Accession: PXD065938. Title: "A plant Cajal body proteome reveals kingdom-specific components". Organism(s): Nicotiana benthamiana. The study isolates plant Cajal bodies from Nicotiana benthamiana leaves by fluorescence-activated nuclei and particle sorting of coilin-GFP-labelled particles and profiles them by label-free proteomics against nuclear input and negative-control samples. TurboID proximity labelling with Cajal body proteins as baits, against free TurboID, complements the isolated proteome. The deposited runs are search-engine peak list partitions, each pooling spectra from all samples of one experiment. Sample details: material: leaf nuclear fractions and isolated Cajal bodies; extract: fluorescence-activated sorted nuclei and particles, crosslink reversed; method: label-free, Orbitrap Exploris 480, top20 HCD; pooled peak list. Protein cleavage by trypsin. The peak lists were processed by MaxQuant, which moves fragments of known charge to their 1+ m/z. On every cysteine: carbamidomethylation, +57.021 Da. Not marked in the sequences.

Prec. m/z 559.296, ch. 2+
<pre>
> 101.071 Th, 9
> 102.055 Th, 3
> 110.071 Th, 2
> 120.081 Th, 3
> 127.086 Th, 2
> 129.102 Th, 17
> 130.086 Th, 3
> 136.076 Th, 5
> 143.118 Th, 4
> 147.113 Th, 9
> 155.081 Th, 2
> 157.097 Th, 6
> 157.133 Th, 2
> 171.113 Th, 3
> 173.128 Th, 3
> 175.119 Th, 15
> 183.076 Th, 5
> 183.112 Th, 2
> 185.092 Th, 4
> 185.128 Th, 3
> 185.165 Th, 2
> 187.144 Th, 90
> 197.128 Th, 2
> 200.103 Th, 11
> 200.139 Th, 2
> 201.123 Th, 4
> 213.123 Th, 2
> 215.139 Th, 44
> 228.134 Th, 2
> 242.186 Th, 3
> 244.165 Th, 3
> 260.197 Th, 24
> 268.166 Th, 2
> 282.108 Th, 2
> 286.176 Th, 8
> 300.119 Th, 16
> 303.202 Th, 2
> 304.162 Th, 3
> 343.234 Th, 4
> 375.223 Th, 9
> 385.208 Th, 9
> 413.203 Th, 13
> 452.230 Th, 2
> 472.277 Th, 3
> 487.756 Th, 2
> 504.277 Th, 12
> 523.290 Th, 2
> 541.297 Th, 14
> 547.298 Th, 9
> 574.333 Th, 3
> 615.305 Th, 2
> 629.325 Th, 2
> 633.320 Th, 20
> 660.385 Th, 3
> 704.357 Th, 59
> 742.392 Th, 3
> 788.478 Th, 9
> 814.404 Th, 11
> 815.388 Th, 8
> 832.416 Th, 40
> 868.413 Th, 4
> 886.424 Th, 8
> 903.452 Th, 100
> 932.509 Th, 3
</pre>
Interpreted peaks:
  175.119 y1
  304.162 y2
  504.277 y4
  633.320 y5
  704.357 y6
  832.416 y7
  903.452 y8
  452.230 y8 2+
  215.139 b2
  286.176 b3
  615.305 y5-H2O
  814.404 y7-H2O
  815.388 y7-NH3
  886.424 y8-NH3
  197.128 b2-H2O
  268.166 b3-H2O
  187.144 a2
  157.133 internal LA-CO
  173.128 internal SL-CO
  183.112 internal SL-H2O
  185.128 internal LA
  200.103 internal AQ
  201.123 internal SL
  101.071 imm. Q
  102.055 imm. E
Plausible peptides:
#1 TLAQAESLER, 99%
Modifications: none | Theoretical neutral mass: 1116.5775 Da | Matched intensity: 68% | Bond coverage: 7 of 9 | Order taken from the database: T1-L2, S7-L8